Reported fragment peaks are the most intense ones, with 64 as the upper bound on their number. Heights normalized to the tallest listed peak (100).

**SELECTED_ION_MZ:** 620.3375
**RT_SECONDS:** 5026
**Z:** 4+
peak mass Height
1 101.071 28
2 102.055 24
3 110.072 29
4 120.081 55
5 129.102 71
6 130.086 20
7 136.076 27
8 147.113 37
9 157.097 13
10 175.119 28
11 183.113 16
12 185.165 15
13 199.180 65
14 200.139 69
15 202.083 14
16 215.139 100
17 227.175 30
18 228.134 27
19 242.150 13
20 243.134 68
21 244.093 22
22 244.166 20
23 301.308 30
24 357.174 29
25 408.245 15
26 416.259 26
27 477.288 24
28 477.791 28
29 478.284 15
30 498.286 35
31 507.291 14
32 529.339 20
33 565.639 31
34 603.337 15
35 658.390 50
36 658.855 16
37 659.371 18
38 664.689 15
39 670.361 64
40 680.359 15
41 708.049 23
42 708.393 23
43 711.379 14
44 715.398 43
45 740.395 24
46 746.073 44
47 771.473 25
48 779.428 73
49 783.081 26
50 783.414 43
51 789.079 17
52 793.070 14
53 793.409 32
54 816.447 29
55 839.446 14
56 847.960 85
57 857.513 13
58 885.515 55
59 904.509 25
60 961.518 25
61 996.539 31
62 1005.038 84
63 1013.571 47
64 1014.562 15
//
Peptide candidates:
* IENISNLHQLQMLELGSNRIR (confidence 99%)
Modified residues: none
Theoretical neutral mass: 2477.3173 Da
Backbone bonds with an ion: 12 of 20
From protein: Protein phosphatase 1 regulatory subunit 7 (Ppp1r7, Q3UM45)
Location: 180-200
Protein's organism: Mus musculus
Order taken from the database: Q11-E14, L15-I20
Labelled peaks: 101.071 -> immonium Q; 102.055 -> immonium E; 110.072 -> immonium H; 175.119 -> y1; 200.139 -> NI-CO internal; 202.083 -> SN internal; 215.139 -> a2; 228.134 -> NI internal; 242.150 -> QL internal; 243.134 -> b2; 244.093 -> EN internal; 357.174 -> b3; 408.245 -> y7 2+; 565.639 -> y14 3+; 603.337 -> y15 3+; 658.855 -> y11 2+; 670.361 -> y17 3+; 708.049 -> y18 3+; 715.398 -> y12 2+; 746.073 -> y19 3+; 779.428 -> y13 2+; 789.079 -> y20 3+; 839.446 -> y14-NH3 2+; 847.960 -> y14 2+; 904.509 -> y15 2+; 961.518 -> y16 2+; 996.539 -> y17-NH3 2+; 1005.038 -> y17 2+
Further peaks fit a co-eluting peptide: LLQNLEILQR, charge 2, m/z 620.38; its peaks: 227.175 -> b2; 416.259 -> y3; 658.390 -> y5; 771.473 -> y6; 885.515 -> y7; 1013.571 -> y8

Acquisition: The origin of the sample is Mus musculus. Sample conditions: strain: C57BL/10J; extract: SDS lysate, MED FASP LysC and trypsin digest. The proteins had been digested by trypsin. MS/MS on Q Exactive HF, fragmentation by HCD.